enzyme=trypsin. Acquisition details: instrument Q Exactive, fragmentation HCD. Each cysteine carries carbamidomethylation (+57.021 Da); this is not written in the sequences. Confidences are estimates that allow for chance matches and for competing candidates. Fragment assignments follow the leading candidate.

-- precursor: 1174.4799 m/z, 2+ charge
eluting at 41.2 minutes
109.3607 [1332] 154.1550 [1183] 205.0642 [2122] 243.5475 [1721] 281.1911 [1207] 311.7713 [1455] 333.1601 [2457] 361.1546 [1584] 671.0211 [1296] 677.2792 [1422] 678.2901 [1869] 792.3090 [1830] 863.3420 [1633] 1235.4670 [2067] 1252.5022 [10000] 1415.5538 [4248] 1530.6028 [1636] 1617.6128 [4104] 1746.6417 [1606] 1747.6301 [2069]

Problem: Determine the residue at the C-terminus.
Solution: Arginine, symbol R.

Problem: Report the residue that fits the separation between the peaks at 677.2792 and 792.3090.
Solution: For a gap of 115.0298, the match is aspartate (D), with residue mass 115.0269.

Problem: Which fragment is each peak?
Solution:
| m/z | ion |
|---|---|
| 677.28 | y(5) |
| 792.31 | y(6) +D |
| 863.34 | y(7) +A |
| 1252.50 | y(10) +PYE |
| 1415.55 | y(11) +Y |
| 1530.60 | y(12) +D |
| 1617.61 | y(13) +S |
| 1746.64 | y(14) +E |
| 205.06 | b(2) +M[Oxidation]G |
| 361.15 | b(4) +GV |
| 1235.47 | y(10)-NH3 |
| 333.16 | a(4) |
| 1747.63 | y(14)+i |

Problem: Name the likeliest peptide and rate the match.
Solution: M[Oxidation]GGVQLESDYPYEADNNNCR (prob. 0.99)

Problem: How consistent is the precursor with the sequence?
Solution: By calculation the m/z is 1174.4813, which means an error of -1.2 ppm.

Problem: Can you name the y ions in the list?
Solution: y5, y6, y7, y10, y11, y12, y13 and y14.

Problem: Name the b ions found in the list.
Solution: b2 and b4.

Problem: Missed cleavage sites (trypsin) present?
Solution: None.